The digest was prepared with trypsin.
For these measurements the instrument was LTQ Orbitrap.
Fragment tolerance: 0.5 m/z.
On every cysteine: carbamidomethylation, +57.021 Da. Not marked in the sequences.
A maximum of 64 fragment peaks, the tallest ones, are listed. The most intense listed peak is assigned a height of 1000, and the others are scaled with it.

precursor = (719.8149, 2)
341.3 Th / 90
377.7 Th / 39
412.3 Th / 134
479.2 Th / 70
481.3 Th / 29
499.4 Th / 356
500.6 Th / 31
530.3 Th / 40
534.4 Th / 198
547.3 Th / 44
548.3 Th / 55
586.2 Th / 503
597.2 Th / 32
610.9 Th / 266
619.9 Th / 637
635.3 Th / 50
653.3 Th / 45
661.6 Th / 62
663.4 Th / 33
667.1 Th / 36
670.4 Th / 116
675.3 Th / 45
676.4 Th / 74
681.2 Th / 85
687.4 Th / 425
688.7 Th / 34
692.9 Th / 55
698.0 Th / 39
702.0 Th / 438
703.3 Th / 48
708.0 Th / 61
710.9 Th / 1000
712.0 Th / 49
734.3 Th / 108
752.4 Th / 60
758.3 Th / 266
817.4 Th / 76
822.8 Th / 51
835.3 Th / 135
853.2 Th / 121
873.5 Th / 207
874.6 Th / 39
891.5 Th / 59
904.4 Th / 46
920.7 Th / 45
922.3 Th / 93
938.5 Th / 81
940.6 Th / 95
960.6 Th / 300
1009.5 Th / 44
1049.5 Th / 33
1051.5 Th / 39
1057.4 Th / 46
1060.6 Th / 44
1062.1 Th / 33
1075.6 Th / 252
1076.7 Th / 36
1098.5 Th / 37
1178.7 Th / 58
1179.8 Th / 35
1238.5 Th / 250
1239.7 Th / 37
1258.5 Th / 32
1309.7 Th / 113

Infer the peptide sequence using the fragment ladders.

The 2+ precursor at m/z 719.8149 corresponds to a neutral mass of 1437.615 Da.

y ions read from the C-terminal end; the starting point is water plus a proton (19.018):
y? 341.3: +322.3 = residues left unassigned
y? 412.3: +71.0 = A
y? 499.4: +87.1 = S
y? 586.2: +86.8 = S
y? 687.4: +101.2 = T
y? 758.3: +70.9 = A
y? 873.5: +115.2 = D
y? 960.6: +87.1 = S
y? 1075.6: +115.0 = D
y? 1238.5: +162.9 = Y
From the end of the y ladder to the whole peptide (MH+): 200.1 = a mass that would fit A + E, or L/I + S, or T + V

For the b series, read from the N-terminus and start from a proton (1.007):
b? 479.2: +478.2 = residues left unassigned
b? 681.2: +202.0 = a mass that would fit A + M, or D + S, or T + T
b? 752.4: +71.2 = A
b? 853.2: +100.8 = T
b? 940.6: +87.4 = S
b? 1098.5: +157.9 = a mass that would fit A + S, or G + T
b? 1258.5: +160.0 = C(+57.02)
How far from the last b ion to MH+ minus water? 162.1 = residues left unassigned

Putting the steps together: <200.1>YDSDATSSAC<162.1>. This is not a full sequence.

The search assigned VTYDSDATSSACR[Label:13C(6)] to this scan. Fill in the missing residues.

200.1: VT, 200.116 by calculation
162.1: R[Label:13C(6)], 162.121 by calculation
Peptide mass: 1437.614 Da (calculated).

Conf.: 0.99
Peak assignments:
m/z 341.3: y2
m/z 412.3: y3
m/z 479.2: b4
m/z 499.4: y4
m/z 548.3: b5-H2O
m/z 586.2: y5
m/z 610.9: y11-H2O^2
m/z 619.9: y11^2
m/z 653.3: a6
m/z 663.4: b6-H2O
m/z 670.4: y12^2 or y6-NH3
m/z 681.2: b6
m/z 687.4: y6
m/z 710.9: parent-H2O^2
m/z 734.3: b7-H2O
m/z 752.4: b7
m/z 758.3: y7
m/z 835.3: b8-H2O
m/z 853.2: b8
m/z 873.5: y8
m/z 874.6: y8 iso1
m/z 922.3: b9-H2O
m/z 940.6: b9
m/z 960.6: y9
m/z 1009.5: b10-H2O
m/z 1057.4: y10-H2O
m/z 1075.6: y10
m/z 1076.7: y10 iso1
m/z 1098.5: b11
m/z 1238.5: y11
m/z 1239.7: y11 iso1
m/z 1258.5: b12